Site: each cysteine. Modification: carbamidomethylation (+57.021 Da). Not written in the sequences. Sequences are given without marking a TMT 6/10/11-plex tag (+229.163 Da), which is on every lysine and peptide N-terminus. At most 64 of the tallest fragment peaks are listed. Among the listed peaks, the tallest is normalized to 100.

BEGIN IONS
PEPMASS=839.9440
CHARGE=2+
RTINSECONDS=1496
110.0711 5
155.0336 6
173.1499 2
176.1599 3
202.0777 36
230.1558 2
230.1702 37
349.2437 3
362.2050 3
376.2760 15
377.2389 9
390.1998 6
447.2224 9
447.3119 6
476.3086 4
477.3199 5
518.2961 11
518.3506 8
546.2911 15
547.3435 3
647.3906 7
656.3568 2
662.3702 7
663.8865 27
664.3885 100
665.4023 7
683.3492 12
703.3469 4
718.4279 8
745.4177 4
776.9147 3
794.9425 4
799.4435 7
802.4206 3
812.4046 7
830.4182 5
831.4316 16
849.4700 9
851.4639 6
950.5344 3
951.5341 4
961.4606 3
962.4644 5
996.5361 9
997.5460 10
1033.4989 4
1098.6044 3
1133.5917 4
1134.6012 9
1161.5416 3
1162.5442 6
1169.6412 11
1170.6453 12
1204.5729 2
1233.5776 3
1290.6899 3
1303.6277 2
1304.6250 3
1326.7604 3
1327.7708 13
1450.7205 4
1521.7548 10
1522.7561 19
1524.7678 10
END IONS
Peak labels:
ion	m/z
y1	376.2760
y2	447.3119
y3	518.3506
y4	647.3906
y5	718.4279
y6	849.4700
y7	996.5361
y8	1133.5917
b1	390.1998
b2	447.2224
b3	546.2911
b4	683.3492
b5	830.4182
b6	961.4606
b8	1161.5416
b10	1303.6277
b5-H2O	812.4046
a1	362.2050
a3	518.2961
a5	802.4206
precursor-NH3++	831.4316
imm(H)	110.0711
whole tag	230.1702
y7 iso1	997.5460
b10 iso1	1304.6250
Ranking:
  CGVHFMAEAAK - near certain
Chemical formula: C68[13C]8H121N17[15N]2O19S2
Calculated mass: 1677.8737 Da
Mass error: -0.1 ppm
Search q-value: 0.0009
Residues the ladder does not order: none

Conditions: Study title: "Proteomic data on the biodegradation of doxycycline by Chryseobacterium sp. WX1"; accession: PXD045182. This sample is of Chryseobacterium sp. P567 origin. Sample conditions: strain: WX1; material: cells; time: 24 h; medium: doxycycline degradation medium. The digest was prepared with trypsin. Fragmentation by HCD; spectra measured on Orbitrap Exploris 480.